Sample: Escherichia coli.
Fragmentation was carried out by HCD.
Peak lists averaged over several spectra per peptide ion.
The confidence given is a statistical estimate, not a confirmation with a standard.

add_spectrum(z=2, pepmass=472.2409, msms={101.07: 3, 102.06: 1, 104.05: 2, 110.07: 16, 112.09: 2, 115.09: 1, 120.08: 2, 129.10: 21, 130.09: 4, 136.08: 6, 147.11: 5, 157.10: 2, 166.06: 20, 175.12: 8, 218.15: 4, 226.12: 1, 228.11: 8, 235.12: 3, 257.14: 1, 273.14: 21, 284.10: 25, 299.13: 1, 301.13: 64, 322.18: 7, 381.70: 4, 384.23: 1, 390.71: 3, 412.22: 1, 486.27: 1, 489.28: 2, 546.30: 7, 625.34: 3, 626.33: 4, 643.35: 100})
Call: YHPGGSLGR [high]
Formula: C41H62N14O12
Calculated monoisotopic mass: 942.4672 Da
Intensity explained: 71%
Fragment ions: 110.07 -> imm. H; 112.09 -> imm. R-NH3; 136.08 -> imm. Y; 175.12 -> y1; 235.12 -> int. HP; 273.14 -> a2; 299.13 -> int. PGGS; 301.13 -> b2; 322.18 -> y7²⁺; 381.70 -> y8-H2O²⁺; 390.71 -> y8²⁺; 412.22 -> int. PGGSL; 489.28 -> y5; 546.30 -> y6; 625.34 -> y7-H2O; 626.33 -> y7-NH3; 643.35 -> y7